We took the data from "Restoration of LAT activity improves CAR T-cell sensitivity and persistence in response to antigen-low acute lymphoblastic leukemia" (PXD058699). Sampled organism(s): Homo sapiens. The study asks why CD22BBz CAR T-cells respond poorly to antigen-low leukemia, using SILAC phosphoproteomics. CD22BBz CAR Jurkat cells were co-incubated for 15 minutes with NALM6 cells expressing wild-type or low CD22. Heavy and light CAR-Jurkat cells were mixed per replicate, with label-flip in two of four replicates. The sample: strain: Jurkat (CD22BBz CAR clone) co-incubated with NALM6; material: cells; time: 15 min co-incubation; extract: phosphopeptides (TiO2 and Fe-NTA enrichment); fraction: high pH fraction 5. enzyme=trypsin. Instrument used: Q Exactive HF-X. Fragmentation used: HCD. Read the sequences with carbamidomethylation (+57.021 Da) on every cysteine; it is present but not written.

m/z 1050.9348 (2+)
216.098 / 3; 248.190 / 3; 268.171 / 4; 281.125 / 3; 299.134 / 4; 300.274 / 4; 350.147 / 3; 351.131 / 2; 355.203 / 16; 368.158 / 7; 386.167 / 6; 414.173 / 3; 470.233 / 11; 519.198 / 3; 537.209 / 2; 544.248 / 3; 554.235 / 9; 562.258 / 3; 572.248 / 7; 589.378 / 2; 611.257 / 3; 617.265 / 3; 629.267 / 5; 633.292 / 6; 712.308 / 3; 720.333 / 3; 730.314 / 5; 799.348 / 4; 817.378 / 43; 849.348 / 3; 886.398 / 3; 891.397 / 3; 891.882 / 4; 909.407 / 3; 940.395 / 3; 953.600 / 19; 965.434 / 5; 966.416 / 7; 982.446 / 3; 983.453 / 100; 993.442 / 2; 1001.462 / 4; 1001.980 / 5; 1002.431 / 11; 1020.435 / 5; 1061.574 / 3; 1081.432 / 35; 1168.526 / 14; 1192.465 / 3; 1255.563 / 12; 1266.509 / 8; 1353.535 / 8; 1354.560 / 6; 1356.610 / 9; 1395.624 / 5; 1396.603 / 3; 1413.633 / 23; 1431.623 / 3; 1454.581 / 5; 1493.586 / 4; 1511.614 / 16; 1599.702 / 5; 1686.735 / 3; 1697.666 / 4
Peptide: GGTTSWGTSGQPS(ph)PSYDSSR(+6)
Match confidence: 99%
Runners-up: nothing close
Elemental formula: C77[13C]6H124N25O37P
Monoisotopic mass: 2099.8529 Da
Share of listed intensity explained: 74%
Organism: Homo sapiens
Measured neutral mass: 2099.855 Da
Annotated peaks:
m/z 216.098: b3
m/z 268.171: y2
m/z 299.134: b4-H2O
m/z 355.203: y3
m/z 386.167: b5-H2O
m/z 470.233: y4
m/z 572.248: b6-H2O
m/z 629.267: b7-H2O
m/z 633.292: y5
m/z 720.333: y6
m/z 730.314: b8-H2O
m/z 817.378: y7
m/z 849.348: y15^2
m/z 886.398: y8-H3PO4
m/z 983.453: y9-H3PO4
m/z 1002.431: b11-H2O
m/z 1020.435: b11
m/z 1081.432: y9
m/z 1168.526: y11-H3PO4
m/z 1192.465: y10-NH3
m/z 1255.563: y12-H3PO4
m/z 1266.509: y11
m/z 1353.535: y12
m/z 1356.610: y13-H3PO4
m/z 1413.633: y14-H3PO4
m/z 1454.581: y13
m/z 1493.586: y14-H2O
m/z 1511.614: y14
m/z 1599.702: y15-H3PO4
m/z 1686.735: y16-H3PO4
m/z 1697.666: y15